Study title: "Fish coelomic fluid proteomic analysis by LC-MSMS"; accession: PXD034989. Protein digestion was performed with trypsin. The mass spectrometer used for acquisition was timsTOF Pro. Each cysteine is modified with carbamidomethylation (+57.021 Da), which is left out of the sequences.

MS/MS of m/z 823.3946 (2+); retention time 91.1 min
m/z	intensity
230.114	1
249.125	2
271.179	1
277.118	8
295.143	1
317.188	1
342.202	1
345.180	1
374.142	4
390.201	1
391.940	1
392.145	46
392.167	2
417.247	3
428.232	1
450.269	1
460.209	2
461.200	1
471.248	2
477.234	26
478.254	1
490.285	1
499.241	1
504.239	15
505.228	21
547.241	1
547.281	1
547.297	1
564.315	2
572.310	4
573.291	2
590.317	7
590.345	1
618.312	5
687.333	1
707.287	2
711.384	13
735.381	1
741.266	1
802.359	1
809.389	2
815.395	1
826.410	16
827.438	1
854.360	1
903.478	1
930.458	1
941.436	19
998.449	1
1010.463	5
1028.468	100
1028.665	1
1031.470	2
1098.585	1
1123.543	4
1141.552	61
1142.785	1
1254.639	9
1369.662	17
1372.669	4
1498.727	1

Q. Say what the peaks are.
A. y3 +EIR = 417.25 | y4 +F = 564.32 | y5 +F = 711.38 | y6 +D = 826.41 | y7 +D = 941.44 | y8 +S = 1028.47 | y9 +I = 1141.55 | y10 +I = 1254.64 | y11 +D = 1369.66 | b2 +FE = 277.12 | b3 +D = 392.15 | b4 +I = 505.23 | b5 +I = 618.31 | y2-NH3 = 271.18 | y6-NH3 = 809.39 | y8-H2O = 1010.46 | y9-H2O = 1123.54 | b6-H2O = 687.33 | b7-H2O = 802.36 | a2 = 249.13 | a4 = 477.23 | a5 = 590.32 | internal FF = 295.14 | internal DII = 342.20 | internal FEI = 390.20 | internal EDII = 471.25

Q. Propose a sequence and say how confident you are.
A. FEDIISDDFFEIR (very strong)

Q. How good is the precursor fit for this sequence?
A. Using the theoretical m/z of 823.3909, one obtains an error of +4.6 ppm.

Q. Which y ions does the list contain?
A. y3, y4, y5, y6, y7, y8, y9, y10 and y11.